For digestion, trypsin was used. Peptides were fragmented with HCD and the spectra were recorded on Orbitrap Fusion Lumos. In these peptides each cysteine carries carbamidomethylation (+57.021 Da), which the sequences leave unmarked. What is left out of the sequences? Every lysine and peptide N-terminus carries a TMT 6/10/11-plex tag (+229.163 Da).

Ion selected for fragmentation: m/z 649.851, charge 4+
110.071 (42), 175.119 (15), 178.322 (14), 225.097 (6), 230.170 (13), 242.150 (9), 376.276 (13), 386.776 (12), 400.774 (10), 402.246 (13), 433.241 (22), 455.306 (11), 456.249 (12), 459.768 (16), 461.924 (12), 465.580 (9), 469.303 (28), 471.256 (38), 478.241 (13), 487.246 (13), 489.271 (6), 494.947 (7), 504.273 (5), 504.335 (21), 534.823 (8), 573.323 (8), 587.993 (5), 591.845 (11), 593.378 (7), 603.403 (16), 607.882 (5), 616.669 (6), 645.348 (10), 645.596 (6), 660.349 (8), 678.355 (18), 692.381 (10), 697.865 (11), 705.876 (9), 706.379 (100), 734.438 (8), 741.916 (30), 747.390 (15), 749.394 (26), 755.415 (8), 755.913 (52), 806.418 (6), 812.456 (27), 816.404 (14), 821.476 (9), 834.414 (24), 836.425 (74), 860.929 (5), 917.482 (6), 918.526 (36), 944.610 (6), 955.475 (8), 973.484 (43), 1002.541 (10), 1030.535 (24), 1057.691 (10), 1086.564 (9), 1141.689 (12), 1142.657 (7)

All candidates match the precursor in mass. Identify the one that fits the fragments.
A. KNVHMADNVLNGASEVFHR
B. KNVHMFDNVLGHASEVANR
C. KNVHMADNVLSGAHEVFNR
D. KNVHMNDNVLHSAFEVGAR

Answer: D (KNVHMNDNVLHSAFEVGAR). The counts of b and y ions that match are 4 for A, 4 for B, 4 for C and 19 for D.

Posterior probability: 99%
Assignments:
110.071,imm. H
175.119,y_1
225.097,int(HS)
230.170,tag ion
400.774,b_3²⁺
402.246,y_4
433.241,b_7³⁺
469.303,b_4²⁺
471.256,b_8³⁺
478.241,y_9-H2O²⁺
487.246,y_9²⁺
504.273,b_9³⁺
534.823,b_5²⁺
591.845,b_6²⁺
616.669,b_12³⁺
645.348,prec-H2O⁴⁺
645.596,prec-NH3⁴⁺
660.349,y_6-H2O
678.355,y_6
697.865,b_8-NH3²⁺
706.379,b_8²⁺
749.394,y_7
755.913,b_9²⁺
812.456,b_10²⁺
836.425,y_8
955.475,y_9-H2O
973.484,y_9
1086.564,y_10
Further peaks fit a co-eluting peptide: SAQGSSSPVPSMVQK [z=3] - y_1 376.276, y_2 504.335, b_4 573.323, y_3 603.403, y_4 734.438, y_5 821.476, b_7 834.414, y_6 918.526, b_9 1030.535